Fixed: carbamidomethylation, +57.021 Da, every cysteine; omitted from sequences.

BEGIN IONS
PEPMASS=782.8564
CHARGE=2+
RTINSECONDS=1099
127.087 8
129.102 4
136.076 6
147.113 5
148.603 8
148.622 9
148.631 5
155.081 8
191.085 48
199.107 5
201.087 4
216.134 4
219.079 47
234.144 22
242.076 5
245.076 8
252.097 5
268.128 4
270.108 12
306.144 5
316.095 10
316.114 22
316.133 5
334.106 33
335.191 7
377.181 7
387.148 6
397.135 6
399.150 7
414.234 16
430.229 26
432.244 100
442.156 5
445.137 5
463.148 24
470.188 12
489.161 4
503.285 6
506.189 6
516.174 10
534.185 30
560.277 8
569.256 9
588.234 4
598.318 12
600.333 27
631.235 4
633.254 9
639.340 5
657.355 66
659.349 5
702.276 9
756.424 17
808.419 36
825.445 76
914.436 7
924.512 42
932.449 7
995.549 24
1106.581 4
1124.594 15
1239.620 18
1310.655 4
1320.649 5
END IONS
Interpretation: no peptide assigned

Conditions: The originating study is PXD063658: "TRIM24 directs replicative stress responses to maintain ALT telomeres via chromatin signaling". Organism(s): Homo sapiens. Digestion of the proteins employed trypsin. Instrument used: Orbitrap Fusion Lumos. Fragmentation used: HCD.